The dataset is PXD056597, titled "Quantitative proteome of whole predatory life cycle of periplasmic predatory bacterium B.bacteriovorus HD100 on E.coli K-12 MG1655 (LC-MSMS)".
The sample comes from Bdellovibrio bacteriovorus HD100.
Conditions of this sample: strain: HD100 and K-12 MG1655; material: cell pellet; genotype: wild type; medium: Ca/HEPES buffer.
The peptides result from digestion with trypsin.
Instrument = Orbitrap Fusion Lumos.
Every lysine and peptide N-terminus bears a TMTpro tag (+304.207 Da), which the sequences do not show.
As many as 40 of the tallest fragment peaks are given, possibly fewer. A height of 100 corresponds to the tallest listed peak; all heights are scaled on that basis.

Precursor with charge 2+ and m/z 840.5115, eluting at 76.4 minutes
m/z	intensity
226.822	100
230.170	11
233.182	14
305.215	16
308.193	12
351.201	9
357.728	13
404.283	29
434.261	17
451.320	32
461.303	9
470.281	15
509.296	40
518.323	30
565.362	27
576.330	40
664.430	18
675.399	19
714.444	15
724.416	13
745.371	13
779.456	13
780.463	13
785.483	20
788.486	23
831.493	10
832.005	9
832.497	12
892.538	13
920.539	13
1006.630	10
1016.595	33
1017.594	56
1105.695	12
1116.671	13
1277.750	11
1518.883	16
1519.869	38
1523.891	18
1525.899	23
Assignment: VGDVILDVNK, probability 0.99
Formula: C63[13C]14H132N14[15N]4O22
Monoisotopic mass: 1679.0115 Da
Precursor mass error: -1.8 ppm
Matched intensity: 33%
Bond coverage: 9 of 9
Source protein: Probable periplasmic serine endoprotease DegP-like (algY, Q6MJH7)
Protein's organism: Bdellovibrio bacteriovorus
Precursor neutral mass: 1679.008 Da
Order taken from the database: none
Interpreted peaks: 451.32 (y1 +K), 565.36 (y2 +N), 664.43 (y3 +V), 779.46 (y4 +D), 892.54 (y5 +L), 404.28 (b1 +V), 461.30 (b2 +G), 576.33 (b3 +D), 675.40 (b4 +V), 788.49 (b5 +I), 1016.60 (b7 +LD), 832.01 (parent-NH3++), 305.22 (tag ion)